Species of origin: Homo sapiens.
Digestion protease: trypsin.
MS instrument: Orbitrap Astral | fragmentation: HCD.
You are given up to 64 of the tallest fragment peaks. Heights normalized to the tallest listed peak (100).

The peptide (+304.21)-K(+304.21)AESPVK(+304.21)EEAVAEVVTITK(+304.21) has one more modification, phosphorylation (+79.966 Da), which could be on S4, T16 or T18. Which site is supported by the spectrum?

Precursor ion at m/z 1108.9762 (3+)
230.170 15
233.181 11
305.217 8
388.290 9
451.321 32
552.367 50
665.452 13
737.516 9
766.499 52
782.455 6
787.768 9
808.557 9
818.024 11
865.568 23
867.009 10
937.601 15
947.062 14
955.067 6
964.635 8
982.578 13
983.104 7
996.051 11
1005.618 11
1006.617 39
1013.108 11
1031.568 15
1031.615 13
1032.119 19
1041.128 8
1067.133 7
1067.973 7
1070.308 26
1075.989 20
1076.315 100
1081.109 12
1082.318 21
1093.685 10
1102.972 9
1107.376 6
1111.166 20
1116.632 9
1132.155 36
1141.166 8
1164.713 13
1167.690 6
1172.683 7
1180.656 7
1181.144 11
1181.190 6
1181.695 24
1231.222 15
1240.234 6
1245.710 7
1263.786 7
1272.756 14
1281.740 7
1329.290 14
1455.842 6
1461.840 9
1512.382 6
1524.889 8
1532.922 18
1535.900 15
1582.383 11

Looking at y4 at 766.499, y5 at 865.568 and y15++ at 1111.166, the match is with S4, not with T16. y2 at 552.367, y4 at 766.499 and y5 at 865.568 can be explained by S4 but not by T18. S4 bears the modification, and the peptide is (+304.21)-K(+304.21)AES(+79.97)PVK(+304.21)EEAVAEVVTITK(+304.21).

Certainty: 0.99
Peak assignments: 305.217: whole tag; 451.321: y1; 552.367: y2; 665.452: y3; 737.516: b1; 766.499: y4; 808.557: b2; 818.024: b7-H3PO4++; 865.568: y5; 867.009: b7++; 937.601: b3; 947.062: b9-H3PO4++; 964.635: y6; 982.578: b10-H3PO4++; 996.051: b9++; 1006.617: b4-H3PO4; 1013.108: y13++; 1031.568: b10++; 1032.119: b11-H3PO4++; 1076.315: precursor-H3PO4+++; 1081.109: b11++; 1093.685: y7; 1102.972: precursor-H2O+++; 1111.166: y15++; 1116.632: b12++; 1132.155: b13-H3PO4++; 1164.713: y8; 1181.144: b13++; 1181.695: b14-H3PO4++; 1231.222: b15-H3PO4++; 1245.710: y18-H3PO4++; 1263.786: y9; 1281.740: b16-H3PO4++